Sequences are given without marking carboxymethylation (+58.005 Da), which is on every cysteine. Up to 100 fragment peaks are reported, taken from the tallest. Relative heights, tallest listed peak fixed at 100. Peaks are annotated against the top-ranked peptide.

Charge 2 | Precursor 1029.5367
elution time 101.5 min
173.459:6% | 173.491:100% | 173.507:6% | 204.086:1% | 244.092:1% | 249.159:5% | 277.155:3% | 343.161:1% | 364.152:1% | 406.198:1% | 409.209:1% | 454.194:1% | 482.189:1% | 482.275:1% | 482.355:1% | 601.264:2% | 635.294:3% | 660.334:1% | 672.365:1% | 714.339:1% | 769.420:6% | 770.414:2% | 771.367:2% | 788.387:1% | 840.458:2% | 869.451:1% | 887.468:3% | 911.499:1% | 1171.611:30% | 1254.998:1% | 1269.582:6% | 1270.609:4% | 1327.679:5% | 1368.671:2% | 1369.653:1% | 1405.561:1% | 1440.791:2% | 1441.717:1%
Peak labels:
672.365 y6
769.420 y7 +P
840.458 y8 +A
911.499 y9 +A
1171.611 y11 +PY
1327.679 y13 +GV
1440.791 y14 +L
343.161 b3 +QVD
788.387 b7
887.468 b8 +V
454.194 b4-NH3
601.264 b5-NH3
714.339 b6-NH3
771.367 b7-NH3
869.451 b8-H2O
1368.671 b13-H2O
1369.653 b13-NH3
Sequences that fit: {"QVDQFLGVPYAAPPLAESR": 0.99}
Modifications: none; Backbone bonds with an ion: 9 of 18; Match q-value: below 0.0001; Precursor neutral mass: 2057.059 Da; Order taken from the database: Q1-D3, Q4-F5, P9-Y10, P14-R19

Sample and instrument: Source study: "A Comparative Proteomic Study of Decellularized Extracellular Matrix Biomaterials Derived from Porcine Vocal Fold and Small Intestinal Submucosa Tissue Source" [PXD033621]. The sample was taken from Sus scrofa. Sample details: material: vocal fold; treatment: native (not decellularized). Enzyme used for proteolysis: trypsin. What were the spectra measured on? Orbitrap Fusion.